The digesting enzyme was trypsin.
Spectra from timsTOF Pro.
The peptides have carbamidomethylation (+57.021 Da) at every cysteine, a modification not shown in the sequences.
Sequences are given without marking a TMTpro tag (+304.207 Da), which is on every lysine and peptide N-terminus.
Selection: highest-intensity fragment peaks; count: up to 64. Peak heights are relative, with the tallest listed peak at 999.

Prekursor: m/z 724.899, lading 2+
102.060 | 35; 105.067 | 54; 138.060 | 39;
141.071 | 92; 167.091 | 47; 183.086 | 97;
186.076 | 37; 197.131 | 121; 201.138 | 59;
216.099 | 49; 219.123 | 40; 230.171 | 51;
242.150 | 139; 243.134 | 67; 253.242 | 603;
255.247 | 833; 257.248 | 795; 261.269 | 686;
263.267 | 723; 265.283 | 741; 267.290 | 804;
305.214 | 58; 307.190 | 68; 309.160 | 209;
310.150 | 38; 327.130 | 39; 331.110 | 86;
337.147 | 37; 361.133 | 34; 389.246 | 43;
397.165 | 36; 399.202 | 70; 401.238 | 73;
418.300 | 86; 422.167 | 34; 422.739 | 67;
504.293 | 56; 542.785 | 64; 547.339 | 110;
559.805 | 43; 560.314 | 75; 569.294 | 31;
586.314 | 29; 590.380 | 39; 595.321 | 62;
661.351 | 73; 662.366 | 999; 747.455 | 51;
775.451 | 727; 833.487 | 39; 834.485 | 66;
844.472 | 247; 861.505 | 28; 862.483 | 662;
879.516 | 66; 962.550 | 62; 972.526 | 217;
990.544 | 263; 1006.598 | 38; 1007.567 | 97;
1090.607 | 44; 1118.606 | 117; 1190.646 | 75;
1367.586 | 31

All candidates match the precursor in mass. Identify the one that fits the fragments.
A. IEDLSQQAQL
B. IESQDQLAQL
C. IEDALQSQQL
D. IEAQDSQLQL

Choice A (IEDLSQQAQL). Matched b and y ion counts: 7 for A, 3 for B, 3 for C and 2 for D.

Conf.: 99%
Annotation: 418.300 = b1; 547.339 = b2; 662.366 = b3; 775.451 = b4; 862.483 = b5; 990.544 = b6; 1118.606 = b7; 242.150 = y2-H2O; 243.134 = y2-NH3; 844.472 = b5-H2O; 972.526 = b6-H2O; 747.455 = a4; 834.485 = a5; 962.550 = a6; 1090.607 = a7; 305.214 = intact tag